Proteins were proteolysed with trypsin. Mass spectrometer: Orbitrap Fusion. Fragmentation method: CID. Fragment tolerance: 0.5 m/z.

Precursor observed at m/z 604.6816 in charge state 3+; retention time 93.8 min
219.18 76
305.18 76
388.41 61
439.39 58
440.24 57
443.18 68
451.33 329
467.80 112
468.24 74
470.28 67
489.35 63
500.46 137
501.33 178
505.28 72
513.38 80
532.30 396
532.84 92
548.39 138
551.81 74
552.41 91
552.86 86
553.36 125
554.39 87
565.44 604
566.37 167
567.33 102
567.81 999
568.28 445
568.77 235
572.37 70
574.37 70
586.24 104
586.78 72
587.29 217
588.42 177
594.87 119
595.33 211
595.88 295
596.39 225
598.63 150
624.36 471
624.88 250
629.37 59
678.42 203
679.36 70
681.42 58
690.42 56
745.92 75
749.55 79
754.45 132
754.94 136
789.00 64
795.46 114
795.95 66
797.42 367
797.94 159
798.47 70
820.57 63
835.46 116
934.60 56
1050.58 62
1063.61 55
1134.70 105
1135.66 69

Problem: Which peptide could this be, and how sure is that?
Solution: [+304.2054]-TNSDIVEALNK[+304.2054] 99%

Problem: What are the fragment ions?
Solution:
ion	m/z
b8(2+)	567.81
y2	565.44
b9(2+)	624.36
b7(2+)	532.30
y1	451.33
y3	678.42
y2 M+1	566.37
y2-NH3	548.39
b5	835.46
b6(2+)	467.80
b8	1134.70
y4	749.55
y3 M+1	679.36
b8 M+1	1135.66
y6(2+)	489.35
b10(2+)	681.42
b6	934.60
b7	1063.61

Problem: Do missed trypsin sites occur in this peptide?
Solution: Zero missed sites.

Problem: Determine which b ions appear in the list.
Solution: b5, b6, b7, b8, b9 and b10.